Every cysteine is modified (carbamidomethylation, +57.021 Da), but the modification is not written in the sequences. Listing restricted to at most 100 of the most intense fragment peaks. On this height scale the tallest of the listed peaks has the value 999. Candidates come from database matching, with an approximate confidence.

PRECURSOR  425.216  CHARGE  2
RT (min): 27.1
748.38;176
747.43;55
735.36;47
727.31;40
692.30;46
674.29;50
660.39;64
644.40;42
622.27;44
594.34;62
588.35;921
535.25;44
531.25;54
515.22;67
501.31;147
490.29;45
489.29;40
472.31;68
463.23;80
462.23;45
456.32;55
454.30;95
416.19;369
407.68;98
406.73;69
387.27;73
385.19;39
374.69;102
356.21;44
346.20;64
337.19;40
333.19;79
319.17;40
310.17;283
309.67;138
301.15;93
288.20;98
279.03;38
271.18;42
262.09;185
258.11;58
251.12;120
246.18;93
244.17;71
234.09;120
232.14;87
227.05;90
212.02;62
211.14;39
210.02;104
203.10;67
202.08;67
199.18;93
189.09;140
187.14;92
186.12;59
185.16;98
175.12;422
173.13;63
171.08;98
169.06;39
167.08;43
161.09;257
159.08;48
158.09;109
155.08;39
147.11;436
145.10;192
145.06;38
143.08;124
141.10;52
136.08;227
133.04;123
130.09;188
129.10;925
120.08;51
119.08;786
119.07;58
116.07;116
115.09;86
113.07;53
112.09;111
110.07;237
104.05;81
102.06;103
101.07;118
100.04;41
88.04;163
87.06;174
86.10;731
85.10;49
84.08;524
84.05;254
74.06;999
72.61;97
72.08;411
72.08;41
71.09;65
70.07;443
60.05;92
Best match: TCSNVLR [almost certain]
Chemical formula: C33H60N12O12S; Explained intensity: 34%; Cleavages seen: 6 of 6; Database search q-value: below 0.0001; Observed mass: 848.417 Da
Peak labels:
S immonium 60.05
V immonium 72.08
a1 74.06
L/I immonium 86.10
N immonium 87.06
R-NH3 immonium 112.09
C(cam) immonium 133.04
y1-NH3 158.09
y1 175.12
a2 234.09
b2 262.09
y2-NH3 271.18
y2 288.20
int. SNV 301.15
y6++ 374.69
y3 387.27
y4 501.31
y5 588.35
y6 748.38

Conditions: Biological source: Arabidopsis thaliana. enzyme=trypsin. The experiment used Q Exactive Plus as its mass spectrometer.